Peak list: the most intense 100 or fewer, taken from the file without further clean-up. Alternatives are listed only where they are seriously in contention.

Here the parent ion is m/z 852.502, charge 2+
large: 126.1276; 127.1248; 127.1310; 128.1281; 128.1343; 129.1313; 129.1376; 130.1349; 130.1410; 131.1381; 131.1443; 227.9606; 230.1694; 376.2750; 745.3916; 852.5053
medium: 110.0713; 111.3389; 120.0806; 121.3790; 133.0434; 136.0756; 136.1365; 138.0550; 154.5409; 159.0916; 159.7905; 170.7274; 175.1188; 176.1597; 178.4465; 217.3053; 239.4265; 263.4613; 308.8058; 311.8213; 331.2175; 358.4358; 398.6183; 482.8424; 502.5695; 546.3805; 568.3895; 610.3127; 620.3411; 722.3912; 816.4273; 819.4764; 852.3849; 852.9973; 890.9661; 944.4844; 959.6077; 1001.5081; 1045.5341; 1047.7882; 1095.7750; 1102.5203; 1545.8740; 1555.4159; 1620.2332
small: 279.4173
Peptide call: (+229.16)-TIGEDAQTIGIK(+229.16)
Certainty: very high, 99%
Alternatives: none
Theoretical neutral mass: 1702.9871 Da | Intensity explained: 71% | Cleavages seen: 7 of 11 | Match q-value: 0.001 | Measured neutral mass: 1702.989 Da | Residues the ladder does not order: I2-D5, G10-I11
Identified fragments: 131.1381 reporter ion | 230.1694 cleaved tag | 130.1410 reporter ion | 129.1313 reporter ion | 126.1276 reporter ion | 131.1443 reporter ion | 127.1310 reporter ion | 128.1281 reporter ion | 129.1376 reporter ion | 130.1349 reporter ion | 376.2750 y1 | 127.1248 reporter ion | 852.5053 precursor++ | 128.1343 reporter ion | 745.3916 b5 | 546.3805 y3 | 331.2175 b1 | 944.4844 b7 | 1045.5341 b8 | 959.6077 y7 | 816.4273 b6

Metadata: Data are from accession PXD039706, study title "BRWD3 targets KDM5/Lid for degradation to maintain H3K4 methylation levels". The sample was obtained from Drosophila melanogaster. Sample conditions: material: embryos; time: 18-24 h after egg laying; extract: anti-HA immunoprecipitation; mixed conditions: BRWD3-HA IP and Oregon-R control IP, 3 replicates each. Protease for the digest: trypsin. Note that the data were acquired on Orbitrap Fusion with HCD fragmentation.